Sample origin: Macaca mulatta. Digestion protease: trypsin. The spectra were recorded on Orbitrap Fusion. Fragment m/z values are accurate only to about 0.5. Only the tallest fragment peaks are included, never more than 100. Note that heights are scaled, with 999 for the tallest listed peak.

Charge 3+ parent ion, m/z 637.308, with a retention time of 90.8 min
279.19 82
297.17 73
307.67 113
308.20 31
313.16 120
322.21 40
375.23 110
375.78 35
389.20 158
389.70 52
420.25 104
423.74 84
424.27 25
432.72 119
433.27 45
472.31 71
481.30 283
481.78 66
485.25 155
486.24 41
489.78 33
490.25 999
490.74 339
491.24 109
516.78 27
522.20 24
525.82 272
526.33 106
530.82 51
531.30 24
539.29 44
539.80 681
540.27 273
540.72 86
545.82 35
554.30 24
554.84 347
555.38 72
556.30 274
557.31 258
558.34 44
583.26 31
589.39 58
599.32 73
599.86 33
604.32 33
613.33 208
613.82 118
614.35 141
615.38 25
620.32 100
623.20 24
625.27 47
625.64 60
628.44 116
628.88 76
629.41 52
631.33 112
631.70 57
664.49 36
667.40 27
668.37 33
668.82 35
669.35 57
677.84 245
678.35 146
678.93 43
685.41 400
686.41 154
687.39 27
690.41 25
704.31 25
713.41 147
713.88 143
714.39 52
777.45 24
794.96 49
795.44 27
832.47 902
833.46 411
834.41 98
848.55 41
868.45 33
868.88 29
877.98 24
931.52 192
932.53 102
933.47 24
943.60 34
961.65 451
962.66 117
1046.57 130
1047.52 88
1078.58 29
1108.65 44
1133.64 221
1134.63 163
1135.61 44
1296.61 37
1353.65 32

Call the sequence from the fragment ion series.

At charge 3+, a precursor m/z of 637.308 gives a neutral mass of 1908.902 Da.

Series: y; read from: C-terminus; start: water plus a proton (19.018):
y2 322.21: +303.19 = maybe F + R, or M(+15.99) + R; order not shown
y3 485.25: +163.04 = Y
y4 556.30: +71.05 = A
y5 685.41: +129.11 = E
y6 832.47: +147.06 = F
y7 931.52: +99.05 = V
y8 1046.57: +115.05 = D
y9 1133.64: +87.07 = S
y10 1296.61: +162.97 = Y
y11 1353.65: +57.04 = G
The last y ion falls 556.26 short of MH+, which corresponds to maybe D + H, after taking off the terminal +304.21; order not shown

b-ion series, N-terminus onward, starting at 1.007 (a proton):
b1 420.25: +419.24 = D with the terminal +304.21
b ion 777.45: +357.20 = a stretch that the mass alone does not identify
b ion 1078.58: +301.13 = maybe D + W; order not shown

Given the precursor mass, the b ion at 420.25 and the y ion at 1353.65 break bonds that are 137.02 apart: H

Result: (+304.21)-DHGYSDVFEAY[303.19], incomplete where a mass is shown.

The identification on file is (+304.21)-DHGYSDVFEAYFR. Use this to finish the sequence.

Gap 303.19 -> FR (303.170)
The whole peptide comes to 1908.897 Da, against 1908.902 measured.

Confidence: 99%
Peak labels:
m/z 307.67: b3^2
m/z 322.21: y2
m/z 389.20: b4^2
m/z 420.25: b1
m/z 432.72: b5^2
m/z 481.30: b6-H2O^2
m/z 485.25: y3
m/z 486.24: y3+i
m/z 490.25: b6^2
m/z 539.80: b7^2
m/z 556.30: y4
m/z 613.33: b8^2
m/z 631.33: precursor-H2O^3
m/z 667.40: y5-H2O
m/z 685.41: y5
m/z 686.41: y5+i
m/z 713.41: b10^2
m/z 777.45: b4
m/z 794.96: b11^2
m/z 832.47: y6
m/z 833.46: y6+i
m/z 868.45: b12^2
m/z 931.52: y7
m/z 932.53: y7+i
m/z 1046.57: y8
m/z 1047.52: y8+i
m/z 1078.58: b7
m/z 1133.64: y9
m/z 1134.63: y9+i
m/z 1296.61: y10
m/z 1353.65: y11